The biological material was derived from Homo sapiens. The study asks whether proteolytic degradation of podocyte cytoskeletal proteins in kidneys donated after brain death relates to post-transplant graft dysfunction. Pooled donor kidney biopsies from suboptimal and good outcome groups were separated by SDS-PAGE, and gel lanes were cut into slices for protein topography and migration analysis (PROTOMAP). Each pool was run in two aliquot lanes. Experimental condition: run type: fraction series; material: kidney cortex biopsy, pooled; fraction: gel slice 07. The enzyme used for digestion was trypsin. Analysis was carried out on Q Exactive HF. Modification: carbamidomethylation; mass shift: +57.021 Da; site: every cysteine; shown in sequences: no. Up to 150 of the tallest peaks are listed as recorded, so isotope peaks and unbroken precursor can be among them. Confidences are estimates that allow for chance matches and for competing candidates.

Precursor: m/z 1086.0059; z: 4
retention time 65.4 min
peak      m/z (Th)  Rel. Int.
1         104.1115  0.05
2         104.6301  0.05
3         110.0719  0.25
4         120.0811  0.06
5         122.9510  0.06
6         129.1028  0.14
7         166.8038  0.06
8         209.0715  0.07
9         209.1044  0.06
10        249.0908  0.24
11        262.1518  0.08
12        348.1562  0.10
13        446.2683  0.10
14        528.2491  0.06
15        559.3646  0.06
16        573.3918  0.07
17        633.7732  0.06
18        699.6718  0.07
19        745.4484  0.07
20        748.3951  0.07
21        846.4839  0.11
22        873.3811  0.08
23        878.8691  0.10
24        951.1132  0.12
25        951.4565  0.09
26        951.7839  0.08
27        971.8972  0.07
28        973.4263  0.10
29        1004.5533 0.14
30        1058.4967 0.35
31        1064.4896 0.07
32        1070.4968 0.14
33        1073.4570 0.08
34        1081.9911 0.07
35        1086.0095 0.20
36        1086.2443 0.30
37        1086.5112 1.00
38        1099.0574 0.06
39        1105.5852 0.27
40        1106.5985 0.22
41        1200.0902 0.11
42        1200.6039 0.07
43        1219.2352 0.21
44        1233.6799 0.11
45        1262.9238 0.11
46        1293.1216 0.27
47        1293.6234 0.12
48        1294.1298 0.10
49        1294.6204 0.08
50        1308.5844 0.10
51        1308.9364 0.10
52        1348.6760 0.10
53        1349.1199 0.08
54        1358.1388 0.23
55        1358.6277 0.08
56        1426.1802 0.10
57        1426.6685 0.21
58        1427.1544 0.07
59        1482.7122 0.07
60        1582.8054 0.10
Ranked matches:
1. M(ox)TVAHMWFDNQIHEADTTENQSGVSFDKTSATWLALSR [85%]
2. anything else [15%]
PTMs: oxidation on M1 | Calculated monoisotopic mass: 4339.9903 Da | Cleavages seen: 18 of 37 | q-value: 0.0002 | From protein: Sodium/potassium-transporting ATPase subunit alpha-1 (ATP1A1, P05023) | Protein positions: 386-423 | Organism: Homo sapiens | Order taken from the database: M1-T2, A4-W7, F8-Q11, H13-E14, A15-D16, E19-V24, F26-D27, S30-A31, A35-L36, S37-R38
Fragment assignments: 110.0719 [Imm-H]; 120.0811 [Imm-F]; 209.1044 [internal AH]; 249.0908 [b2]; 262.1518 [y2]; 348.1562 [b3]; 446.2683 [y4]; 559.3646 [y5]; 745.4484 [y6]; 748.3951 [y13 2+]; 846.4839 [y7]; 873.3811 [b7]; 878.8691 [b14 2+]; 951.1132 [y26 3+]; 971.8972 [b16 2+]; 1004.5533 [y9]; 1099.0574 [y20 2+]; 1105.5852 [y10]; 1200.0902 [y22 2+]; 1233.6799 [y11]; 1293.1216 [y24 2+]; 1293.6234 [y24 2+ M+1]; 1294.1298 [y24 2+ M+2]; 1294.6204 [y24 2+ M+3]; 1349.1199 [y25-NH3 2+]; 1426.1802 [y26 2+]; 1482.7122 [y27 2+]; 1582.8054 [y14]